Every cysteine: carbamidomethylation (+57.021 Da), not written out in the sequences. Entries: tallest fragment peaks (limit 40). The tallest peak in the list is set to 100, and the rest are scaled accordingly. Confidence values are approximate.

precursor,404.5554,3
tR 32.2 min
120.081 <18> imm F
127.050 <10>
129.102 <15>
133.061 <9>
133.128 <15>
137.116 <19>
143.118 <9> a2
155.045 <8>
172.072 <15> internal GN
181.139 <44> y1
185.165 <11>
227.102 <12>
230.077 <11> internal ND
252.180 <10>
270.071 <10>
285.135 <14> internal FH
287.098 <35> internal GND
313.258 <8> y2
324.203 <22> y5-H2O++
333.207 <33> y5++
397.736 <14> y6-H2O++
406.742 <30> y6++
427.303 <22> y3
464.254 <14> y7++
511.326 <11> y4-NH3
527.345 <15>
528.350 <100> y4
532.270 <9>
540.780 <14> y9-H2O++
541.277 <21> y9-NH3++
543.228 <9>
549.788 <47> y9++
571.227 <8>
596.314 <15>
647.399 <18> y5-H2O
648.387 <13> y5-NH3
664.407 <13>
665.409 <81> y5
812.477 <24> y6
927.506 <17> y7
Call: LGNDFHTNK[Label:2H(4)]R[Label:13C(6)]
Probability: 0.99
Modified residues: a SILAC label on K9 and a heavy SILAC label on R10 | Error: -0.7 ppm | Intensity explained: 77% | Bond coverage: 8 of 9 | From protein: Small ribosomal subunit protein eS17 (RPS17, P08708) | Neutral mass: 1210.644 Da

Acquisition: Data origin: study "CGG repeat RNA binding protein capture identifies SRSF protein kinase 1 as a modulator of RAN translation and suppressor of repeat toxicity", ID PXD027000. Sample source (organism): Homo sapiens. Recorded for this sample: strain: HEK293T; material: cells; extract: FLAG pull-down of PP7-tagged RNA. Cleavage enzyme: trypsin. The instrument was Orbitrap Fusion, and the fragmentation method was HCD.